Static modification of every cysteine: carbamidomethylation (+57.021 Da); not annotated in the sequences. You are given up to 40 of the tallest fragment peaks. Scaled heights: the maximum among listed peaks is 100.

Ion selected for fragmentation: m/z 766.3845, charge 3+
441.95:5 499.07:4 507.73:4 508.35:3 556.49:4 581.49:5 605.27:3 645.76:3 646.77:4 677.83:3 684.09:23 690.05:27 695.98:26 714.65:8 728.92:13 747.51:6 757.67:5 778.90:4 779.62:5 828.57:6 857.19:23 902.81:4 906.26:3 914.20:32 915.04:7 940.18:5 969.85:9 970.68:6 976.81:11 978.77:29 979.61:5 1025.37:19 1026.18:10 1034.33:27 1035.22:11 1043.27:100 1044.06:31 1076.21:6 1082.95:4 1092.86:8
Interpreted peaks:
  747.51 y6
  581.49 y10++
  645.76 y11++
  714.65 y12++
  778.90 y13++
  828.57 y14++
  857.19 y15++
  914.20 y16++
  978.77 y17++
  1043.27 y18++
  695.98 y18+++
  1092.86 y19++
  728.92 y19+++
  1076.21 b19++
Matches:
* LVEENGVEHEGELDRYPLAK [0.99]
Chemical formula: C100H157N27O35 | Calculated monoisotopic mass: 2296.1335 Da | Precursor error: -0.8 ppm | Matched intensity: 53% | Organism: Staphylococcus aureus | Measured neutral mass: 2296.132 Da | Residues whose order the peaks leave open: G11-D14, R15-A19

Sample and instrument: Organism(s): Staphylococcus aureus subsp. aureus str. Newman. Sample details: strain: Newman; material: cells; medium: chemically defined medium without methionine; treatment: methionine addition after methionine deprivation; dose: 10 mM methionine. The protease used was trypsin. Fragment masses are of low resolution, good to about 0.5 m/z.